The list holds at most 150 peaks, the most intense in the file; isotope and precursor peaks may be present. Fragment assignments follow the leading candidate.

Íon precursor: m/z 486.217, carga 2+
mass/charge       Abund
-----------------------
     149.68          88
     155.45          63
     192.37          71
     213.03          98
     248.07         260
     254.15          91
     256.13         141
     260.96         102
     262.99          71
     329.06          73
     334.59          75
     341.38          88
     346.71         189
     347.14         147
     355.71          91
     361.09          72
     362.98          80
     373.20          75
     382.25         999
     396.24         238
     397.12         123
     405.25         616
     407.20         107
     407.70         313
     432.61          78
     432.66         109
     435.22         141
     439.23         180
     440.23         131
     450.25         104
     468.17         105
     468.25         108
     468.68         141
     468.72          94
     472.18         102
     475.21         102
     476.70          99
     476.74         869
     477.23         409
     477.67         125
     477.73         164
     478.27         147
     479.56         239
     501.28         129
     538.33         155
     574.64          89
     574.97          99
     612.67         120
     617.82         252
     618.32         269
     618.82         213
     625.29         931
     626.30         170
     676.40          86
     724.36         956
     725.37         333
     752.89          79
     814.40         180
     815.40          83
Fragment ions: 439.23 is y3 +TYR, 625.29 is y5 +DA, 724.36 is y6 +V, 248.07 is b2 +SC[+57.0215], 347.14 is b3 +V, 626.30 is y5 iso1, 725.37 is y6 iso1
Suggested sequence: SC[+57.0215]VDATYR (0.85)
Modifications: carbamidomethylation on C2 | Theoretical neutral mass: 970.4178 Da | Bond coverage: 3 of 7 | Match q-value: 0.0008

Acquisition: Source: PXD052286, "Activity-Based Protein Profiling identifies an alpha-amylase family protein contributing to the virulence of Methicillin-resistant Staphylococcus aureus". Species sampled: Staphylococcus aureus. Activity-based protein profiling was used to find active retaining glycosidases in methicillin-resistant Staphylococcus aureus as possible drug targets. Live USA300 JE2 cells were labelled with a cocktail of three biotinylated glycosidase probes or with DMSO vehicle, in three biological replicates, and the probe-bound proteins were enriched on streptavidin and identified by LC-MS/MS. Candidate enzymes were then tested by CRISPRi silencing for growth, biofilm formation and virulence. The sample: strain: USA300 JE2; material: cells; medium: tryptic soy agar with 100 mM MgCl2; time: 24 h growth; extract: streptavidin enrichment of probe-labelled proteins. Protease used: trypsin. Precursors were fragmented using CID; instrument: LTQ Orbitrap.